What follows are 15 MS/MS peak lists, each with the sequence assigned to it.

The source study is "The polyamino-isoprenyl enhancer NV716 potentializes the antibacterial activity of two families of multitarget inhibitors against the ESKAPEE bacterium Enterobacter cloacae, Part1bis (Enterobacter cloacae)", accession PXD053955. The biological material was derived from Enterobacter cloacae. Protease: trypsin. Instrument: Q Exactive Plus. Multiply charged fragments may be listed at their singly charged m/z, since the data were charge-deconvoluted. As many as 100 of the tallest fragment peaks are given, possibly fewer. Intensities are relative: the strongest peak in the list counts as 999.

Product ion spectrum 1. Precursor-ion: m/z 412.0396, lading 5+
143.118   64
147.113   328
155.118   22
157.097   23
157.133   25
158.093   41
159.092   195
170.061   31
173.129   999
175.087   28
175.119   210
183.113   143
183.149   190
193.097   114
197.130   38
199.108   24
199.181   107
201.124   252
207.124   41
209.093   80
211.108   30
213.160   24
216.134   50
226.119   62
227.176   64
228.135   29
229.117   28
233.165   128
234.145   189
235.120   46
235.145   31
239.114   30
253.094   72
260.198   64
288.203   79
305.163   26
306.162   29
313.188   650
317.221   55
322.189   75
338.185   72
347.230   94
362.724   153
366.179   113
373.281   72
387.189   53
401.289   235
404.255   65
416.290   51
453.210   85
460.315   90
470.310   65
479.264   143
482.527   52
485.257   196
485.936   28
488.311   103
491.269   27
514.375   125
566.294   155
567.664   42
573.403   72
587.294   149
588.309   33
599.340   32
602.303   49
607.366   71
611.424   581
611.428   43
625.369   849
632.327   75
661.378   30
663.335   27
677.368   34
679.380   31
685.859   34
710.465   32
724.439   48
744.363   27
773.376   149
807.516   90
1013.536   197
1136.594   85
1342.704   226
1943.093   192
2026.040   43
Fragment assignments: y1 (147.113), imm. W (159.092), a2 (201.124), b2-H2O (211.108), y2-H2O (216.134), b2 (229.117), y2 (234.145), y3 (347.230), y7++ (404.255), y4 (460.315), y5 (573.403), y6 (710.465), y7 (807.516), y16 (1943.093)
Match: LDKWQTHLINPHIILSK
ID confidence: 0.99
Close rivals: n/a
Theoretical neutral mass: 2055.1629 Da; Explained intensity: 17%; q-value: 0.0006

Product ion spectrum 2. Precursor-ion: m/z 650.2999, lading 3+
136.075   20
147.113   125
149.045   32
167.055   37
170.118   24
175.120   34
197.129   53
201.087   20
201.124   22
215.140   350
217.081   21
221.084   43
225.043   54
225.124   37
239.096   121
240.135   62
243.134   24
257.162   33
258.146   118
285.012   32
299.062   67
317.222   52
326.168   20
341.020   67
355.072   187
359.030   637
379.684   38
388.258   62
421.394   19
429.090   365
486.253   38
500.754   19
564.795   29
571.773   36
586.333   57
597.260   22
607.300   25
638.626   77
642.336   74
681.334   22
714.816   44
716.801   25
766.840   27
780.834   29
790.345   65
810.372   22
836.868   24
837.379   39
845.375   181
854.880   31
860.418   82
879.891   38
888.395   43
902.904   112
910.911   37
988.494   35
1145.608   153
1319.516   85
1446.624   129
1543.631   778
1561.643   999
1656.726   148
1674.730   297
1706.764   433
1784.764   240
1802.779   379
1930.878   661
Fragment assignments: y1 (147.113), int IS (201.124), a2 (215.140), int SE (217.081), b2-H2O (225.124), b2 (243.134), y2-H2O (257.162), y2-NH3 (258.146), y3 (388.258), y4-NH3 (486.253), y9-NH3++ (564.795), b12-H2O++ (714.816), y13++ (810.372), y14-NH3++ (845.375), y9 (1145.608), b12 (1446.624), b13-H2O (1543.631), b13 (1561.643), b14-H2O (1656.726), b14 (1674.730), y14 (1706.764), b15-H2O (1784.764), b15 (1802.779)
Match: EISEDDDRRSQDDIQK
ID confidence: 0.90
Close rivals: n/a
Theoretical neutral mass: 1947.8770 Da; Explained intensity: 56%; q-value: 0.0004; Protein match: Ribosome-recycling factor (frr, A0ABD0BS30)

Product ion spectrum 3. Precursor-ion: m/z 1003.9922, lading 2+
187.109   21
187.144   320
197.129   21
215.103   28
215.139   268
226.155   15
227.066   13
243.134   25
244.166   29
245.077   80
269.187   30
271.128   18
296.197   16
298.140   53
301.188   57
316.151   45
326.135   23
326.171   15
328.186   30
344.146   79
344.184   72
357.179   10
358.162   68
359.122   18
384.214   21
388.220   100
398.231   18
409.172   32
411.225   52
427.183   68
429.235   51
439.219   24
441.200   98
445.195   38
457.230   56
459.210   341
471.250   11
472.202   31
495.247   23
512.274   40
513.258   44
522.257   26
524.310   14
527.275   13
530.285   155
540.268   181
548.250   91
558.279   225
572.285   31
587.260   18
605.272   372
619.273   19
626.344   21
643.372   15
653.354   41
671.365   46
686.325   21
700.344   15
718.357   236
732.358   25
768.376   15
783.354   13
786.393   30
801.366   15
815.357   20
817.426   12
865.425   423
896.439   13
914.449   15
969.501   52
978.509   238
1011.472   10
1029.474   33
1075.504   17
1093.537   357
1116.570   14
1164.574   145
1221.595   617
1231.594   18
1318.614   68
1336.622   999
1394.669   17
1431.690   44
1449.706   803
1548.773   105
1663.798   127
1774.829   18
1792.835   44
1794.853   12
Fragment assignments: int DV-CO (187.109), a2 (187.144), b2-H2O (197.129), int DV (215.103), b2 (215.139), y2-H2O (226.155), int ED-H2O (227.066), int LE (243.134), y2 (244.166), int ED (245.077), y3 (301.188), int EDV-H2O (326.135), b3-H2O (326.171), int DVI (328.186), int EDV (344.146), b3 (344.184), int IDGA (357.179), int LED (358.162), int DGAD (359.122), y4 (388.220), b4-H2O (441.200), int LEDV (457.230), b4 (459.210), a5 (530.285), b5-H2O (540.268), y5 (548.250), b5 (558.279), y6-H2O (587.260), y6 (605.272), a6 (643.372), b6-H2O (653.354), b6 (671.365), y7-H2O (700.344), y7 (718.357), b7-H2O (768.376), b7 (786.393), y8 (865.425), b9-H2O (896.439), b9 (914.449), y9 (978.509), b10-H2O (1011.472), b10 (1029.474), y10 (1093.537), y11 (1164.574), y12 (1221.595), y13-H2O (1318.614), y13 (1336.622), y14-H2O (1431.690), y14 (1449.706), y15 (1548.773), y16 (1663.798), y17-H2O (1774.829), y17 (1792.835)
Match: TLEDVIDGADIFLGC[Carbamidomethyl]SGPK
ID confidence: 0.99
Close rivals: n/a
Theoretical neutral mass: 2005.9667 Da; Explained intensity: 88%; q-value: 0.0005

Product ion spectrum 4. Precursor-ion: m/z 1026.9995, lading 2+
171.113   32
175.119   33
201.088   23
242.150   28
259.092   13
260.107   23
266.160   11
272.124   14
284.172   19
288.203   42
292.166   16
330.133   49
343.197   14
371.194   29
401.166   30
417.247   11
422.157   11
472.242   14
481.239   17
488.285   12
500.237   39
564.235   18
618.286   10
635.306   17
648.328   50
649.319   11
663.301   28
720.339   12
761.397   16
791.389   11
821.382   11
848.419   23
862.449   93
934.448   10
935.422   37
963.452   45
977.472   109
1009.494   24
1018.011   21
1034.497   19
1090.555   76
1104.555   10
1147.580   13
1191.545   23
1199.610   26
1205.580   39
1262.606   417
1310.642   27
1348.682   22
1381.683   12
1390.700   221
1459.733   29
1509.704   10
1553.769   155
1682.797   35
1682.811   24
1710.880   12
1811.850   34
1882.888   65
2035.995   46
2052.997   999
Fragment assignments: b2 (171.113), y1 (175.119), int AE (201.088), b3 (242.150), int EE (259.092), int AAE (272.124), y2 (288.203), int YK (292.166), int AEE (330.133), a4 (343.197), b4 (371.194), int AAEE (401.166), y3 (417.247), int EEY (422.157), a5 (472.242), y4 (488.285), b5 (500.237), a6 (635.306), b6 (663.301), y6 (761.397), b7 (791.389), b8 (848.419), y7 (862.449), b9 (963.452), y8 (977.472), y9 (1090.555), b11 (1191.545), y10 (1205.580), y11 (1262.606), y12 (1390.700), y13 (1553.769), y14 (1682.811), y15 (1811.850), y16 (1882.888), p (2052.997)
Match: VAAEEYKGDIDTLC[Carbamidomethyl]AELR
ID confidence: 0.99
Close rivals: n/a
Theoretical neutral mass: 2051.9834 Da; Explained intensity: 84%; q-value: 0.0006; Protein match: SEC-C domain-containing protein (HWQ14_16325, A0A7H8UI14)

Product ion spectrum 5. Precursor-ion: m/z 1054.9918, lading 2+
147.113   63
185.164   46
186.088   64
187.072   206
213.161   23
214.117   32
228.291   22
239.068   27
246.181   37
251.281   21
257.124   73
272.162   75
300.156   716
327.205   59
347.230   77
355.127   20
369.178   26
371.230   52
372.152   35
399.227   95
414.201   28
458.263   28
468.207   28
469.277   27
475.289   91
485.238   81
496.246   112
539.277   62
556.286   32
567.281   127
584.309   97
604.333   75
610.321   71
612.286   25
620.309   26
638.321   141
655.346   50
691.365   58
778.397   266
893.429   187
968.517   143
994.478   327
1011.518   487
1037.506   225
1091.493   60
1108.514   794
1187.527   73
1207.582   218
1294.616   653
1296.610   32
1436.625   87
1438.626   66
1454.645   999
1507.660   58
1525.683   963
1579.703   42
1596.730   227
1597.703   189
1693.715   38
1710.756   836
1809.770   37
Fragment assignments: y1 (147.113), int LV-CO (185.164), int NA (186.088), b2 (187.072), int LV (213.161), int VN (214.117), y2 (246.181), int NAA (257.124), a3 (272.162), b3 (300.156), int LVN (327.205), y3 (347.230), a4 (371.230), b4 (399.227), y4-NH3 (458.263), y4 (475.289), b5-NH3 (496.246), b6-NH3 (567.281), b6 (584.309), y5 (604.333), b7-NH3 (638.321), b7 (655.346), y6 (691.365), y7 (778.397), y8 (893.429), y9 (994.478), y10-NH3 (1091.493), y10 (1108.514), y11 (1207.582), y12 (1294.616), y13-H2O (1436.625), y13 (1454.645), y14-H2O (1507.660), y14 (1525.683), y15-NH3 (1579.703), y15 (1596.730), y16 (1710.756)
Match: GELVNAAC[Carbamidomethyl]SVNTDSSEQTVK
ID confidence: 0.99
Close rivals: n/a
Theoretical neutral mass: 2107.9692 Da; Explained intensity: 82%; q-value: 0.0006; Protein match: Type 1 fimbrial protein subunit FimA (fimA, A0A7H8UJS3)

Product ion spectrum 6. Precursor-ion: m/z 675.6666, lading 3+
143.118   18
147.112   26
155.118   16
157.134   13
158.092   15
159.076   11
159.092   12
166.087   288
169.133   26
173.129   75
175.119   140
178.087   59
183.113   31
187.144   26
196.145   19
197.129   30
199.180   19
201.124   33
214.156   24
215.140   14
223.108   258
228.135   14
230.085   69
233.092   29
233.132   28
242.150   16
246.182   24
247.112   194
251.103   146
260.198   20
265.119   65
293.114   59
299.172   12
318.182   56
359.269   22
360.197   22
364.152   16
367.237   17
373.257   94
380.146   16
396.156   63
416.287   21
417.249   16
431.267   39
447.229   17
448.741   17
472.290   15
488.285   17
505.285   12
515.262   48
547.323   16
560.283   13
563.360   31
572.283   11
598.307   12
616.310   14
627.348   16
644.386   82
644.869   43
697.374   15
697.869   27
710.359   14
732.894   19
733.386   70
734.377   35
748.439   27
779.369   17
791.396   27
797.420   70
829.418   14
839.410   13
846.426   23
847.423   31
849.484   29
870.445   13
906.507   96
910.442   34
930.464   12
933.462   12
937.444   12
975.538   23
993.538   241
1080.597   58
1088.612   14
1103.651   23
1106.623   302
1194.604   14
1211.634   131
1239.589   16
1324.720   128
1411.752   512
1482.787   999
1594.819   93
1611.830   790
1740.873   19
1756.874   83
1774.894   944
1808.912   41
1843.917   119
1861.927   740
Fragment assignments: y1-NH3 (158.092), int AS (159.076), int SL-CO (173.129), y1 (175.119), int SL-H2O (183.113), int SL (201.124), a2 (223.108), b2-H2O (233.092), b2 (251.103), int YE-CO (265.119), int YE (293.114), int YEA (364.152), y3 (373.257), int SYE (380.146), b3-H2O (396.156), y7++ (448.741), y4 (488.285), y8++ (505.285), y5 (644.386), y12-H2O++ (697.374), y12-NH3++ (697.869), y13-H2O++ (732.894), y13-NH3++ (733.386), y14-H2O++ (797.420), y9 (1080.597), y10-NH3 (1194.604), y10 (1211.634), y11 (1324.720), y12 (1411.752), y13 (1482.787), y14 (1611.830), y15-H2O (1756.874), y15 (1774.894), y16-H2O (1843.917), y16 (1861.927)
Match: YSYEASLMALHDRDVVR
ID confidence: 0.99
Close rivals: n/a
Theoretical neutral mass: 2023.9786 Da; Explained intensity: 70%; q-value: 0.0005; Protein match: Formate acetyltransferase (pflB, A0A156SJI7)

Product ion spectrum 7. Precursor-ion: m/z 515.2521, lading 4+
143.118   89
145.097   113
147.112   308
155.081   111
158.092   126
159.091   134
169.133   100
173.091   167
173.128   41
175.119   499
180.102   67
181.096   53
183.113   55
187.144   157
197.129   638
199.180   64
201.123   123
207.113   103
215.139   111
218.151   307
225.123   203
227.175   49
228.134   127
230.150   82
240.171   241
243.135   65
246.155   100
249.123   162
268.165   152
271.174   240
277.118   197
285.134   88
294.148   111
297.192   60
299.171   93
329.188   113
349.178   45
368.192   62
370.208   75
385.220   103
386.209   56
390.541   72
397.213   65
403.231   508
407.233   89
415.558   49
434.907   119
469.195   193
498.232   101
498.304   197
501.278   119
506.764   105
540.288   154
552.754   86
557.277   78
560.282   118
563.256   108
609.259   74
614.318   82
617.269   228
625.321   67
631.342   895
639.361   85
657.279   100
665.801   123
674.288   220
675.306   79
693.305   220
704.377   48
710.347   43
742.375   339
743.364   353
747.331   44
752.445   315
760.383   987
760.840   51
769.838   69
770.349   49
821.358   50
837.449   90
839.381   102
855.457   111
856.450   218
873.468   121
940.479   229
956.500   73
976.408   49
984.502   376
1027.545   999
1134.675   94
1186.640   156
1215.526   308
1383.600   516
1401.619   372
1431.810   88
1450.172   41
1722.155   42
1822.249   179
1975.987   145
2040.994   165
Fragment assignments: y1 (147.112), a2 (173.091), y2-CH4SO (230.150), y2-NH3 (277.118), y2 (294.148), y5-CH4SO++ (297.192), y5++ (329.188), y3 (407.233), b9++ (552.754), b10++ (617.269), b11-NH3++ (657.279), b11++ (665.801), b6-H2O (674.288), b13-H2O++ (760.840), b13++ (769.838), b7-H2O (821.358), b7 (839.381), b8 (976.408), b10-H2O (1215.526), b12-H2O (1383.600), b12 (1401.619)
Match: EAGRYDFHQEPAHILM[Oxidation]K
ID confidence: 0.99
Close rivals: n/a
Theoretical neutral mass: 2056.9789 Da; Explained intensity: 20%; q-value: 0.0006

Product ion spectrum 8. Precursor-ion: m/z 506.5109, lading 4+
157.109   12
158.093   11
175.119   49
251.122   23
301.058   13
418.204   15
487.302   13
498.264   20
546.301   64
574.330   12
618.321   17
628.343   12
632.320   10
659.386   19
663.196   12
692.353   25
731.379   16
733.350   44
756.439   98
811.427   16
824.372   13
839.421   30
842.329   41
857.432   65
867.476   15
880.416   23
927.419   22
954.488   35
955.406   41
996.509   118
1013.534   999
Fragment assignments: y5 (546.301), y6 (659.386), y7 (756.439), b7 (842.329), y8-NH3 (867.476)
Match: MC[Carbamidomethyl]IHGDQILAQPLGADRK
ID confidence: 0.90
Close rivals: n/a
Theoretical neutral mass: 2022.0139 Da; Explained intensity: 12%; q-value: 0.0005

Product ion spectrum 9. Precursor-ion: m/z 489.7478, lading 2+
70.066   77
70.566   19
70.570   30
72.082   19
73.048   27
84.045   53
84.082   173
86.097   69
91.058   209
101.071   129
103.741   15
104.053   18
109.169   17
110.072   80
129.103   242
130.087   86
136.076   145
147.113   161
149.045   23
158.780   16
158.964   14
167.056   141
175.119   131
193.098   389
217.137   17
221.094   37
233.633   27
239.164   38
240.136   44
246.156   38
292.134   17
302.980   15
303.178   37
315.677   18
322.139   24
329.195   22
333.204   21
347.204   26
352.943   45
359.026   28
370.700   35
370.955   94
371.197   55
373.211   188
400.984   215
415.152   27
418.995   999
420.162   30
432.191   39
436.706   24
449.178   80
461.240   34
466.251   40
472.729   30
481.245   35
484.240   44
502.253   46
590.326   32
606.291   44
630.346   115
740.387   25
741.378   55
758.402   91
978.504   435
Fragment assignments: imm. P (70.066), imm. E-H2O (84.045), imm. K-NH3 (84.082), imm. Q (101.071), y1-H2O (129.103), y1-NH3 (130.087), imm. Y (136.076), y1 (147.113), a2 (193.098), b2 (221.094), y5++ (315.677), y6-H2O++ (370.700), y6-NH3++ (371.197), y3 (373.211), y7++ (461.240), y4-H2O (484.240), y4 (502.253), b5 (606.291), y5 (630.346), y6-H2O (740.387), y6-NH3 (741.378), y6 (758.402)
Match: GYQKEPEK
ID confidence: 0.99
Close rivals: n/a
Theoretical neutral mass: 977.4818 Da; Explained intensity: 40%; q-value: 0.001

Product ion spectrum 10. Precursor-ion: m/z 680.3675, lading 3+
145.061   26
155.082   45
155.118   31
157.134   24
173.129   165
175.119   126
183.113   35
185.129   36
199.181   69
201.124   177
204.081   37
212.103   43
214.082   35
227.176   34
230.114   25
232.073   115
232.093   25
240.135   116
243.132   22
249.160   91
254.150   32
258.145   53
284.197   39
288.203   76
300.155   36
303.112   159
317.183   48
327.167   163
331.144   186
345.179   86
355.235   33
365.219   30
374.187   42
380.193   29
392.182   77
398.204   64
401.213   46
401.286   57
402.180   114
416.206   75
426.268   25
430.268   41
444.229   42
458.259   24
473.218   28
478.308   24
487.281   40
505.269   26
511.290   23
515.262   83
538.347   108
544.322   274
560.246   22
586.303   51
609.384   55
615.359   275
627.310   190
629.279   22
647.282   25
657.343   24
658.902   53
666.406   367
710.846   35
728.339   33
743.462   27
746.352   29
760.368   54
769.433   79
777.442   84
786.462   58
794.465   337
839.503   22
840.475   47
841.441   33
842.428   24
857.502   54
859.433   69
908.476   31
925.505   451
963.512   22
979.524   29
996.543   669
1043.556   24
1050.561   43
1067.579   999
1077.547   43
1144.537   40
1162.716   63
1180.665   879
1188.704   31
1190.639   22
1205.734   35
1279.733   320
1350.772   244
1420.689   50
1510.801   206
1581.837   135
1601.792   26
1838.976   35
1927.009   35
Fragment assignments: int SG (145.061), int LA-CO (157.134), a2 (173.129), y1 (175.119), b2-H2O (183.113), int LA (185.129), int II-CO (199.181), b2 (201.124), int AC[Carbamidomethyl]-CO (204.081), int SGS-H2O (214.082), int II (227.176), int AC[Carbamidomethyl] (232.073), int SGS (232.093), b3-H2O (240.135), b3 (258.145), int AVI (284.197), y2 (288.203), int AC[Carbamidomethyl]A (303.112), a4 (317.183), b4-H2O (327.167), int C[Carbamidomethyl]AV (331.144), b4 (345.179), int AVIA (355.235), y3 (401.286), int AC[Carbamidomethyl]AV (402.180), a5 (430.268), int C[Carbamidomethyl]AVI (444.229), b5 (458.259), b6-H2O (511.290), y4 (538.347), y5 (609.384), y6 (666.406), b8 (760.368), y7-NH3 (777.442), y7 (794.465), b9 (859.433), y8-NH3 (908.476), y8 (925.505), y19++ (963.512), y9-NH3 (979.524), y9 (996.543), b11 (1043.556), y10-NH3 (1050.561), y10 (1067.579), y11 (1180.665), y12 (1279.733), y13 (1350.772), y14 (1510.801), y15 (1581.837), y18 (1838.976)
Match: LSGSLAC[Carbamidomethyl]AVIAAMQGAHIIR
ID confidence: 0.99
Close rivals: n/a
Theoretical neutral mass: 2038.0816 Da; Explained intensity: 74%; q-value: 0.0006

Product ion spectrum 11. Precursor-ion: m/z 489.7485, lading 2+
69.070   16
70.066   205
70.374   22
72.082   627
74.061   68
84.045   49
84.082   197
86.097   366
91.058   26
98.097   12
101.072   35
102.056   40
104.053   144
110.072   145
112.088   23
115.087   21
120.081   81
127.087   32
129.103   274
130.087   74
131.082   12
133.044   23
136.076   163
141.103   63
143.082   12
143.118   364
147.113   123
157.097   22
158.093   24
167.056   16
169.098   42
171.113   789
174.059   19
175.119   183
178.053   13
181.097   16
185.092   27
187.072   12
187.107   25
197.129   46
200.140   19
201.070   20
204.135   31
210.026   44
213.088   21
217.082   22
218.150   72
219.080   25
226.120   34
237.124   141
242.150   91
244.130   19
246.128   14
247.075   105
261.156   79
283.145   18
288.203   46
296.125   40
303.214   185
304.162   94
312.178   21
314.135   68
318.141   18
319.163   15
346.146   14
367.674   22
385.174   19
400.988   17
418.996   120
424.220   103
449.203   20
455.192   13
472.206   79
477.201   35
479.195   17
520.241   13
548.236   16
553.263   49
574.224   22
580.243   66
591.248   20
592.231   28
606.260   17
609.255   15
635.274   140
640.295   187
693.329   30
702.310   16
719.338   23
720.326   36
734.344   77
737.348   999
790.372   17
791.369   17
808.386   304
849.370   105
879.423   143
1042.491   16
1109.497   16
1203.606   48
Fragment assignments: imm. P (70.066), imm. V (72.082), imm. E-H2O (84.045), imm. K-NH3 (84.082), imm. E (102.056), int AA-CO (115.087), y1-H2O (129.103), y1-NH3 (130.087), imm. Y (136.076), int AP-CO (141.103), int AA (143.082), a2 (143.118), y1 (147.113), int PS-CO (157.097), int AP (169.098), b2 (171.113), int PS (185.092), int SE (217.082), b3 (242.150), y2-NH3 (244.130), y2 (261.156), int PSE-H2O (296.125), int PSE (314.135), int APSE (385.174), y3 (424.220), int PSEY (477.201), y4 (553.263), y5 (640.295), y6-H2O (719.338), y6-NH3 (720.326), y6 (737.348), y7-H2O (790.372), y7 (808.386), y8 (879.423)
Match: VAAPSEYNK
ID confidence: 0.99
Close rivals: n/a
Theoretical neutral mass: 977.4818 Da; Explained intensity: 62%; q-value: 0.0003

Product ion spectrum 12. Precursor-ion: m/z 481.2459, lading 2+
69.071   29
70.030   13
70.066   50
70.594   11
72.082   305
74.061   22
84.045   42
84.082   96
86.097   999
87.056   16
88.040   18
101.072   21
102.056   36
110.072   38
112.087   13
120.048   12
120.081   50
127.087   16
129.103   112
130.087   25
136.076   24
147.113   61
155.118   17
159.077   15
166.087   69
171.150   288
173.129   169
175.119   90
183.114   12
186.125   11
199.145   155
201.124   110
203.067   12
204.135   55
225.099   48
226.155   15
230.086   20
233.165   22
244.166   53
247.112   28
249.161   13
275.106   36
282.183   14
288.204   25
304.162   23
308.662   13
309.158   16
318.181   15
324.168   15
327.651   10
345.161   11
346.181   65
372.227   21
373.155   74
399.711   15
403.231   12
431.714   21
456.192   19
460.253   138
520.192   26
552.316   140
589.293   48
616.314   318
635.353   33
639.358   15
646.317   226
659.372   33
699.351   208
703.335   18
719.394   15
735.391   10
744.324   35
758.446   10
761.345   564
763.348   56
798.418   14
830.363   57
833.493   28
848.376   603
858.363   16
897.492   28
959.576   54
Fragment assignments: imm. P (70.066), imm. V (72.082), imm. K-NH3 (84.082), y1-H2O (129.103), y1-NH3 (130.087), y1 (147.113), a2 (171.150), b2 (199.145), y2-H2O (226.155), y2 (244.166), b3-CH4SO (282.183), y6++ (308.662), b3 (346.181), y4 (372.227), int PM[Oxidation]GA (373.155), y8-CH4SO++ (399.711), y8++ (431.714), y6-CH4SO (552.316), y6 (616.314), y7-CH4SO (699.351), y7 (763.348), y8-CH4SO (798.418)
Match: VVM[Oxidation]PM[Oxidation]GAPK
ID confidence: 0.99
Close rivals: n/a
Theoretical neutral mass: 960.4773 Da; Explained intensity: 34%; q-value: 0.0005

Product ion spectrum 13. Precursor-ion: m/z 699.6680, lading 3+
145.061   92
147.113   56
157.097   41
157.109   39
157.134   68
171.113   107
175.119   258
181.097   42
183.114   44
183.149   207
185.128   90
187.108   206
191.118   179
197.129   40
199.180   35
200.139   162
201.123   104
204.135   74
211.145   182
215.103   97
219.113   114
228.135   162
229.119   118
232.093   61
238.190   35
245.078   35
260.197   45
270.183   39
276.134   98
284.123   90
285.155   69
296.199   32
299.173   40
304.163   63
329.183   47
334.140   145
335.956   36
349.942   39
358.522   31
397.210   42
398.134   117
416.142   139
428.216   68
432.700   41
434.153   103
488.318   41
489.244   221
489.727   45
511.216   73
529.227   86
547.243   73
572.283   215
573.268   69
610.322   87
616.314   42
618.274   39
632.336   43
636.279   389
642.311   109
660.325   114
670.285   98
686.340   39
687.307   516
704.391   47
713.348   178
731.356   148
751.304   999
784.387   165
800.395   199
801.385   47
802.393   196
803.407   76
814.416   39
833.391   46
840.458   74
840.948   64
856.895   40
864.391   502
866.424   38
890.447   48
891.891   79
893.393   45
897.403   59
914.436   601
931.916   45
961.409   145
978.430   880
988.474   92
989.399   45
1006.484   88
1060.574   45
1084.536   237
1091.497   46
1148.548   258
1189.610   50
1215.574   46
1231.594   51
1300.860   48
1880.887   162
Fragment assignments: b2 (145.061), y1-H2O (157.109), int LA-CO (157.134), int GI (171.113), y1 (175.119), int LA (185.128), int AF-CO (191.118), int IN-CO (200.139), int DL-CO (201.123), int AF (219.113), int IN (228.135), int DL (229.119), b3 (232.093), int AFG (276.134), int GIN (285.155), y2 (304.163), b5-H2O (416.142), y7++ (432.700), b5 (434.153), y4 (489.244), y8++ (489.727), b6-H2O (529.227), b6 (547.243), y5-CH4SO (572.283), y5-H2O (618.274), y5 (636.279), b7-H2O (642.311), b7 (660.325), y6-CH4SO (687.307), b8-H2O (713.348), b8 (731.356), y6 (751.304), b9-H2O (784.387), y7-CH4SO (800.395), b9 (802.393), y7 (864.391), y8-CH4SO (914.436), y8-NH3 (961.409), y8 (978.430), b11-H2O (988.474), b11 (1006.484), y10-CH4SO (1084.536), y9 (1091.497), y10 (1148.548)
Match: SGSSDLLAAFGINLDM[Oxidation]NAER
ID confidence: 0.99
Close rivals: n/a
Theoretical neutral mass: 2095.9844 Da; Explained intensity: 71%; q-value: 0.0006; Protein match: Anthranilate phosphoribosyltransferase (trpD, A0A3R8Z0A7)

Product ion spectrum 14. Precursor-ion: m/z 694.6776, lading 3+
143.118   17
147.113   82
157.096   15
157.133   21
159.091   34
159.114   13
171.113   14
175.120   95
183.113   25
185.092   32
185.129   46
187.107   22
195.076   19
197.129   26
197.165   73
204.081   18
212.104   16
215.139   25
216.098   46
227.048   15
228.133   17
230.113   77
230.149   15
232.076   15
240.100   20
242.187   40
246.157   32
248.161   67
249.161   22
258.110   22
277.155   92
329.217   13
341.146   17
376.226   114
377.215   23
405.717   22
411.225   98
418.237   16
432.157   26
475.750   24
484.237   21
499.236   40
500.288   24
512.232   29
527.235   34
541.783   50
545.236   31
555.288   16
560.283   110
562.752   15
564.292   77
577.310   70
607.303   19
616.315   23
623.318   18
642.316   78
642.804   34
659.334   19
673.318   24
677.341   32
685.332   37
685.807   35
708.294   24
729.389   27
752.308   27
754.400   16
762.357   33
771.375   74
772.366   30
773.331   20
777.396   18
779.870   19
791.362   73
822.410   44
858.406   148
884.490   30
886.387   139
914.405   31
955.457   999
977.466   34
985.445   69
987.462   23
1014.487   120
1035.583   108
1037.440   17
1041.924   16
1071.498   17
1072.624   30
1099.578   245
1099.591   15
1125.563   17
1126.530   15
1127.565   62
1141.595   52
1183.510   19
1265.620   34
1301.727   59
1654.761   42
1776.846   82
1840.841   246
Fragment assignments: int GI-CO (143.118), y1 (147.113), int PS-CO (157.096), int SV-CO (159.114), int GI (171.113), int PS (185.092), int SV (187.107), y2-H2O (230.149), b2 (242.187), y2 (248.161), int IY-CO (249.161), int IY (277.155), b3 (329.217), b8++ (405.717), y3 (411.225), int PSC[Carbamidomethyl]S (432.157), b10-NH3++ (499.236), b11-H2O++ (555.288), b11++ (564.292), y14++ (762.357), y6 (771.375), b15++ (779.870), y7 (858.406), y8 (955.457), y18++ (977.466), b10 (1014.487), a11 (1099.578), y10 (1125.563), b11 (1127.565), y12-CH4SO (1265.620), y17-CH4SO (1776.846), y17 (1840.841)
Match: KISVMGHGM[Oxidation]GIPSC[Carbamidomethyl]SIYTK
ID confidence: 0.98
Close rivals: n/a
Theoretical neutral mass: 2081.0108 Da; Explained intensity: 53%; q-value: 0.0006; Protein match: Purine nucleoside phosphorylase DeoD-type (deoD, A0A144DXX3)

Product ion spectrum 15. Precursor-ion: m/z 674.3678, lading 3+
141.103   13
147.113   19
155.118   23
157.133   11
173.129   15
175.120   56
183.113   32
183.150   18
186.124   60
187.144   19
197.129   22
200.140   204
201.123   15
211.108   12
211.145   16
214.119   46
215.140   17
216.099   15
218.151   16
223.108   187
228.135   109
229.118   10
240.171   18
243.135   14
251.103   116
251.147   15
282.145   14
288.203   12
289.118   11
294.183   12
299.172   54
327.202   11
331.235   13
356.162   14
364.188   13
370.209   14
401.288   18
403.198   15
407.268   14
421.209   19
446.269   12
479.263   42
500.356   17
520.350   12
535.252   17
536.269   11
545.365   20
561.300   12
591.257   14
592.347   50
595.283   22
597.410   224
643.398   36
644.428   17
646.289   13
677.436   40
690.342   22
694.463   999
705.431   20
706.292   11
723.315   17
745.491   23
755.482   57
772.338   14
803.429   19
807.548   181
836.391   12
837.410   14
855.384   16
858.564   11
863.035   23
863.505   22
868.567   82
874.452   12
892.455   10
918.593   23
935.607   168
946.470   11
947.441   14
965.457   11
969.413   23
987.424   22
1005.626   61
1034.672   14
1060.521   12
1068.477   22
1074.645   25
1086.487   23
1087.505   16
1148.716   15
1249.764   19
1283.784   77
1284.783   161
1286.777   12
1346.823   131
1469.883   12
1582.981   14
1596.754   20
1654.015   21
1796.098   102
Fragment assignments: y1 (175.120), int LP-CO (183.150), int NV-CO (186.124), int PV (197.129), int VQ-CO (200.140), int LP (211.145), int NV (214.119), int TN (216.099), a2 (223.108), int VQ (228.135), b2 (251.103), y2 (288.203), int PPV (294.183), b3 (364.188), y3 (401.288), b4-H2O (403.198), int LPPV (407.268), b4 (421.209), y4 (500.356), int PPVIL (520.350), b6-H2O (591.257), y5 (597.410), y6-NH3 (677.436), y6 (694.463), b7 (772.338), y7 (807.548), y8 (935.607), b9-H2O (969.413), b9 (987.424), y9 (1034.672), b10-H2O (1068.477), b10 (1086.487), y10 (1148.716), y11 (1249.764)
Match: SYIGMGYTNVQLPPVILR
ID confidence: 0.99
Close rivals: n/a
Theoretical neutral mass: 2020.0816 Da; Explained intensity: 61%; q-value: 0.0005; Protein match: Glycine dehydrogenase (decarboxylating) (gcvP, A0A2T4XXP2)